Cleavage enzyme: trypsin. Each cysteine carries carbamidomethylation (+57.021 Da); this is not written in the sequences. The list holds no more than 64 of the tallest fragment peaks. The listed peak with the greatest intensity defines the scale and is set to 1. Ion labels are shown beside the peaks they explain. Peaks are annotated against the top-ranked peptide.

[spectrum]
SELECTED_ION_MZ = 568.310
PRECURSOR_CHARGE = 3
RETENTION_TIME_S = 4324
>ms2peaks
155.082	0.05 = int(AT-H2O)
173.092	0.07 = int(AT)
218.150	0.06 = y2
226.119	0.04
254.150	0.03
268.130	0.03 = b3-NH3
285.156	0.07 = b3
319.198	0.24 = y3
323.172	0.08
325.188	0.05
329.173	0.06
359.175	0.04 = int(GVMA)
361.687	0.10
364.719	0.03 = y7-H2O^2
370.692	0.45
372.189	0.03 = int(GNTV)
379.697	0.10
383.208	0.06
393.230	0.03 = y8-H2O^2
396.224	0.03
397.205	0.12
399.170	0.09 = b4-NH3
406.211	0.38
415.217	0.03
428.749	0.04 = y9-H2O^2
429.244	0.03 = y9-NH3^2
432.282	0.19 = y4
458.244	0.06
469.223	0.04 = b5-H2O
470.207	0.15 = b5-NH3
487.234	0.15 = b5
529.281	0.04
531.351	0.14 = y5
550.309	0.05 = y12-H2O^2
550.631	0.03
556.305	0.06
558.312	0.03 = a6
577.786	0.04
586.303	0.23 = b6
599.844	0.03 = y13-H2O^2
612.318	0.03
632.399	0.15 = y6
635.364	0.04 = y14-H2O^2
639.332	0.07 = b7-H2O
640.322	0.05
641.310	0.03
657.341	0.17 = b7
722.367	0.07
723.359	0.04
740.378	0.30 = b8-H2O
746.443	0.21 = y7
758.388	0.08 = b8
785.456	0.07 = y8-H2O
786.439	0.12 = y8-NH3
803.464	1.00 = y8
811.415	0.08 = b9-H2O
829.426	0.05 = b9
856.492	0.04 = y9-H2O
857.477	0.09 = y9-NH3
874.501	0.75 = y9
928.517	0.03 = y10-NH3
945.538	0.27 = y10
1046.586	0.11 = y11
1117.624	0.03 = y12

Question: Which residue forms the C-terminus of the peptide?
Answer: K, lysine.

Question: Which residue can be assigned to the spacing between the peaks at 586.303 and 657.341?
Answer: The gap amounts to 71.038; the matching residue is alanine (A) at residue mass 71.037.

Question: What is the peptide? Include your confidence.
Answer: QGVMAVATAAGNTVITAK
Confidence: 99%

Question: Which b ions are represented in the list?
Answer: b3, b5, b6, b7, b8 and b9.

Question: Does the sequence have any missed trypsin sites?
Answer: No site was missed.